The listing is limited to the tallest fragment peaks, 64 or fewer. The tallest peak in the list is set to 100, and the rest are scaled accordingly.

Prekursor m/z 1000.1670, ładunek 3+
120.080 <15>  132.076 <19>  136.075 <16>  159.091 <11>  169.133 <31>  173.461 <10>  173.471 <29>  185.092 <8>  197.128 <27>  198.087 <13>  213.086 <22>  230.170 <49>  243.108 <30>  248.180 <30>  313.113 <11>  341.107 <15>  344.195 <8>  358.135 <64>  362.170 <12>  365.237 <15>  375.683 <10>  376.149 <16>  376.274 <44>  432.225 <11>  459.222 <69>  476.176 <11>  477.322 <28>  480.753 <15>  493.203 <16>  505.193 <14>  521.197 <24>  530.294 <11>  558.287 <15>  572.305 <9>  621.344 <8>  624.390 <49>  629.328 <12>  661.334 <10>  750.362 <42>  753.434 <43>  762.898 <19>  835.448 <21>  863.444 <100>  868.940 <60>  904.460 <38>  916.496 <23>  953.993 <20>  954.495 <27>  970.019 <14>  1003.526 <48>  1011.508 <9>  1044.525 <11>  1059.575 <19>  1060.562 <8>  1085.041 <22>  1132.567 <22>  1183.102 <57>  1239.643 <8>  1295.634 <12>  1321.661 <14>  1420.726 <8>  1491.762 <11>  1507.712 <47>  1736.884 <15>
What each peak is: {"376.274": "y1 +K[TMT6plex]", "477.322": "y2 +T", "624.390": "y3 +F", "753.434": "y4 +E", "916.496": "y5 +Y", "1003.526": "y6 +S", "1132.567": "y7 +E", "1295.634": "y8 +Y", "1507.712": "y10 +PD", "750.362": "b4", "863.444": "b5 +L", "1321.661": "b9", "1420.726": "b10 +V", "1491.762": "b11 +A", "835.448": "a5", "344.195": "PVF internal", "362.170": "VFD internal", "376.149": "PDY internal", "459.222": "PVFD internal", "505.193": "PDYE internal", "558.287": "PVFDV internal", "629.328": "PVFDVA internal", "120.080": "imm. F", "136.075": "imm. Y", "230.170": "whole tag"}
Candidate: [TMT6plex]-GQD[Carbamidomethyl]YLPVFDVAPDYESYEFTK[TMT6plex]
Assignment confidence: outside chance

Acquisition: Organism: Thermochaetoides thermophila. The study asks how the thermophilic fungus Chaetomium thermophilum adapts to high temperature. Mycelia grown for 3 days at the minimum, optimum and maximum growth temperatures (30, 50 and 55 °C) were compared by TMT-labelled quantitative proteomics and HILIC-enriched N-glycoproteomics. The sample: strain: CGMCC 3.17990; material: mycelium; medium: CCM medium; time: 3 days growth; temperature: 30, 50 and 55 °C mixed in one TMT set; fraction: 14. The peptides come from proteins digested with trypsin. Fragmentation by HCD; spectra measured on Q Exactive Plus.